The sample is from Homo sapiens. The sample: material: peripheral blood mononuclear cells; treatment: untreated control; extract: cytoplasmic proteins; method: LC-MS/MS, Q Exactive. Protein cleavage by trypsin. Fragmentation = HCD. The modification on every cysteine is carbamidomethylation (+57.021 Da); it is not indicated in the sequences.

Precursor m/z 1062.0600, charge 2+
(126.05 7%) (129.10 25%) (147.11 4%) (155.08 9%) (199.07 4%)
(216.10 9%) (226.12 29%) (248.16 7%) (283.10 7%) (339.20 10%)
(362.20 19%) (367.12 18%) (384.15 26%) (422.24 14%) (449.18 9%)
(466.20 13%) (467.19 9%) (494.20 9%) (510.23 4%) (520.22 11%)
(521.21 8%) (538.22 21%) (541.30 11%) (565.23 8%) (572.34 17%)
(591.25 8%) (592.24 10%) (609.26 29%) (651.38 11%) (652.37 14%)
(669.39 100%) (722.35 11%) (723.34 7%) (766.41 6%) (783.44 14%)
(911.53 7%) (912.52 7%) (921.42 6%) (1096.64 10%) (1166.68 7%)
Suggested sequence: (ac)-QGNMTAALQAALKNPPINTK [0.90]
Formula: C91H155N27O29S
Precursor mass error: -7.1 ppm
From protein: Actin-related protein 2/3 complex subunit 5 (ARPC5, O15511)
Location: 48-67
Species: Homo sapiens
Order taken from the database: Q1-Q9, A10-L12, P16-I17
Identified fragments: y1-H2O at 129.10, y1 at 147.11, y2 at 248.16, y3 at 362.20, internal NPPI at 422.24, y5 at 572.34, y6-H2O at 651.38, y6-NH3 at 652.37, y6 at 669.39, y7-NH3 at 766.41, y7 at 783.44, y8 at 911.53, y11 at 1166.68